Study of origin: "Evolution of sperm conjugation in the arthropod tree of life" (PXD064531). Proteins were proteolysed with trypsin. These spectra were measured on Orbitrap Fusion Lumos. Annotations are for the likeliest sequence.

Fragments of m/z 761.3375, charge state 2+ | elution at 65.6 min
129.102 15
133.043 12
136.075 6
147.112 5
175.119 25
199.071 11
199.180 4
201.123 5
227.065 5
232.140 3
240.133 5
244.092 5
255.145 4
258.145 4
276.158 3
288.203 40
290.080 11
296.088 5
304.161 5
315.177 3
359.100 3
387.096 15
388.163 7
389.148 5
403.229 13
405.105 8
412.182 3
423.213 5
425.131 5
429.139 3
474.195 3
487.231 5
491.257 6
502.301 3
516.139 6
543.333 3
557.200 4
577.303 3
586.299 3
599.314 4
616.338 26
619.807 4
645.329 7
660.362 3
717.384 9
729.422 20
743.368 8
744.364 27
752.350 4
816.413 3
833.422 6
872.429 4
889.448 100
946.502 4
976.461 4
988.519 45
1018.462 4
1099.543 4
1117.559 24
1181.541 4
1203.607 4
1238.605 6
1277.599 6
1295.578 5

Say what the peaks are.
{"y1 +R": 175.119, "y2 +E": 304.161, "y3 +V": 403.229, "y4 +V": 502.301, "y5 +N": 616.338, "y6 +I": 729.422, "y7 +C(+57.02)": 889.448, "y8 +V": 988.519, "y9 +E": 1117.559, "y10 +C(+57.02)": 1277.599, "b3 +EDC(+57.02)": 405.105, "y5-NH3": 599.314, "y7-NH3": 872.429, "y9-H2O": 1099.543, "b2-H2O": 227.065, "b3-H2O": 387.096, "b4-H2O": 516.139, "internal C(+57.02)E": 290.080, "internal C(+57.02)IN": 388.163, "internal C(+57.02)EV": 389.148, "internal VC(+57.02)IN": 487.231, "C(cam) immonium": 133.043}

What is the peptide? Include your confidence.
1. EDC(+57.02)EVC(+57.02)INVVER | high, 99%

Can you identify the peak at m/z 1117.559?
The peak at m/z 1117.559 comes from y9, that is, the last 9 residues (EVCINVVER), charge 1+.

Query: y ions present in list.
y1, y2, y3, y4, y5, y6, y7, y8, y9 and y10.

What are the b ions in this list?
b3.